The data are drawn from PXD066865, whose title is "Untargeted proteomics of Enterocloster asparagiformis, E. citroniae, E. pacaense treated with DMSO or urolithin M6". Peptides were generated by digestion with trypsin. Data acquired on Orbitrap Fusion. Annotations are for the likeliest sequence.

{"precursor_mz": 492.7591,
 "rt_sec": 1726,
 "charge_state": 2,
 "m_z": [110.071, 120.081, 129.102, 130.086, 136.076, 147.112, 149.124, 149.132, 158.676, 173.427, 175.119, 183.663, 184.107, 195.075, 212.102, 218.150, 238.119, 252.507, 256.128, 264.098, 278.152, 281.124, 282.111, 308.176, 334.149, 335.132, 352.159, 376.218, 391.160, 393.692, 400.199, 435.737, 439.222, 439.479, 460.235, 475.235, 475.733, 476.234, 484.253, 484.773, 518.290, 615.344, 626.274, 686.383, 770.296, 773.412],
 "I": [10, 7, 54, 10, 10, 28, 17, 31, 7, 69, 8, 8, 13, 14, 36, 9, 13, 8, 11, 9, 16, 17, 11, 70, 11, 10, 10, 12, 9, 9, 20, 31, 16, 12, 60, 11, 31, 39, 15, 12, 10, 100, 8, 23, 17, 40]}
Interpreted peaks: 615.344 = y7+, 308.176 = y7++, 129.102 = y1-H2O+, 773.412 = y9+, 212.102 = b2+, 435.737 = y10++, 147.112 = y1+, 686.383 = y8+, 281.124 = b3-H2O+, 195.075 = b2-NH3+, 184.107 = a2+, 238.119 = internal PSA-H2O, 376.218 = y4+, 256.128 = internal PSA, 282.111 = b3-NH3+, 130.086 = y1-NH3+, 352.159 = b4-H2O+, 518.290 = y6+, 218.150 = y2+
Interpretation: NPSAPAASAAK (prob. 99%)
Modified residues: none
Share of listed intensity explained: 52%
Cleavages seen: 8 of 10
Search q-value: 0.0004
Source protein: 1,4-alpha-glucan branching enzyme GlgB (glgB, A0ABV2FWY4)
Position in protein: 12-22
Observed mass: 983.504 Da